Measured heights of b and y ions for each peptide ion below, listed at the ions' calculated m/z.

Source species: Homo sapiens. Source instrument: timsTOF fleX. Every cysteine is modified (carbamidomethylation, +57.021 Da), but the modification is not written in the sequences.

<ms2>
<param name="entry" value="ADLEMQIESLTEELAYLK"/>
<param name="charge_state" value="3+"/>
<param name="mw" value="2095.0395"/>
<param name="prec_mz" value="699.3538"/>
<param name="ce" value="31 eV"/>
<mass>260.197 300.155 423.260 429.198 433.237 483.761 494.297 540.303 560.238 607.381 648.340 688.297 704.882 736.424 768.911 801.381 865.467 930.424 966.514 1017.456 1079.598 1130.540 1166.630 1295.673 1360.630 1489.673 1602.757</mass>
<I>13 81 62 34 46 43 54 46 43 23 37 42 46 76 13 51 100 38 75 26 5 14 65 27 24 8 26</I>
<ann>"y2" "b3" "y3" "b4" "y7^2" "y8^2" "y4" "y9^2" "b5" "y5" "y11^2" "b6" "y12^2" "y6" "y13^2" "b7" "y7" "b8" "y8" "b9" "y9" "b10" "y10" "y11" "b12" "b13" "b14"</ann>
</ms2>

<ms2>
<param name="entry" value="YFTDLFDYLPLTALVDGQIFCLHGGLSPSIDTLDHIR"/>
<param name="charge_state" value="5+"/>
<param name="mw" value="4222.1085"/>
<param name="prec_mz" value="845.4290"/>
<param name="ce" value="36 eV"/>
<mass>527.214 535.285 540.289 583.812 640.298 754.421 869.448 1019.512 1069.564 1076.054 1166.616 1226.108 1560.762</mass>
<I>54 21 50 78 100 37 78 41 22 78 28 52 34</I>
<ann>"b4" "y9^2" "y4" "y10^2" "b5" "y6" "y7" "y18^2" "y9" "y19^2" "y10" "y22^2" "b13"</ann>
</ms2>

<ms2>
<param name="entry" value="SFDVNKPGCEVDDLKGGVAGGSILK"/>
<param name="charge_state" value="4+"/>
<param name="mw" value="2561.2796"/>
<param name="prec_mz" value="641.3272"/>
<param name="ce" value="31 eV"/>
<mass>350.135 373.281 550.345 563.246 607.859 645.393 665.372 858.504 936.480 1152.052</mass>
<I>69 62 100 83 82 35 44 84 94 80</I>
<ann>"b3" "y3" "y12^2" "b5" "y13^2" "y7" "y14^2" "y10" "y19^2" "b23^2"</ann>
</ms2>

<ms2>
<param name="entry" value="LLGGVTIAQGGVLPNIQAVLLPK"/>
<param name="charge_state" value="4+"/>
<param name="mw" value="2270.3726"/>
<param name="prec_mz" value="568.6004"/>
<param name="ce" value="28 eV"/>
<mass>357.250 440.287 470.334 541.334 546.842 569.402 603.384 640.439 654.419 725.456 768.498 773.969 853.514 881.582 967.557 995.625 1066.625 1092.678 1205.762</mass>
<I>65 35 100 49 57 38 93 94 80 40 55 51 49 40 30 26 40 24 21</I>
<ann>"y3" "b5" "y4" "b6" "y10^2" "y5" "y11^2" "y6" "b7" "b8" "y7" "y15^2" "b9" "y8" "b11" "y9" "b12" "y10" "y11"</ann>
</ms2>

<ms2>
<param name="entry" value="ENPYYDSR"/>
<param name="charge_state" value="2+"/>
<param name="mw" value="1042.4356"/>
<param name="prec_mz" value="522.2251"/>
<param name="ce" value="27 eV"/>
<mass>244.093 262.151 341.146 377.178 540.241 703.305 800.357</mass>
<I>12 15 10 20 20 82 100</I>
<ann>"b2" "y2" "b3" "y3" "y4" "y5" "y6"</ann>
</ms2>